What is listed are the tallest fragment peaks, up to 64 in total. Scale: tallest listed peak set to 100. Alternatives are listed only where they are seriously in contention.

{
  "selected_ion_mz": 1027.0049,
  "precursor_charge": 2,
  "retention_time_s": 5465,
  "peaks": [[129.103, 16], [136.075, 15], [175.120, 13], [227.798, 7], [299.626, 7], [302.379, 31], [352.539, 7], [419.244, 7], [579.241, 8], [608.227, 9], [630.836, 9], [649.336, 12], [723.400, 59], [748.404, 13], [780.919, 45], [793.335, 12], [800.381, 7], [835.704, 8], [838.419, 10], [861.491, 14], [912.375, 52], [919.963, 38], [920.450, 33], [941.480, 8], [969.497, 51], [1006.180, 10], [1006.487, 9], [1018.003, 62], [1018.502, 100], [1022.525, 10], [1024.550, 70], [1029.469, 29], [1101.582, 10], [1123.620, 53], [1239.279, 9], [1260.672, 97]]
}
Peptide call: DVYDDGKHVYLVTELMR
P(correct): 99%
Modifications: none
Molecular formula: C91H141N23O29S
Calculated mass: 2051.9986 Da
Residues the ladder does not order: G6-K7, T13-E14, L15-M16
Marked peaks: y1 (175.120), y3 (419.244), y5 (649.336), y6 (748.404), y7 (861.491), y8 (1024.550), y9 (1123.620), y10 (1260.672), y10(2+) (630.836), y12(2+) (723.400), y13(2+) (780.919), y14(2+) (838.419), y15(2+) (919.963), y16(2+) (969.497), b5 (608.227), b7 (793.335), b9 (1029.469), b8-H2O (912.375), parent-H2O(2+) (1018.003), parent-NH3(2+) (1018.502), imm. Y (136.075)

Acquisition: Taxonomy: Homo sapiens. The sample: material: cultured breast cancer cells. Digest: trypsin. Fragmentation mode: HCD.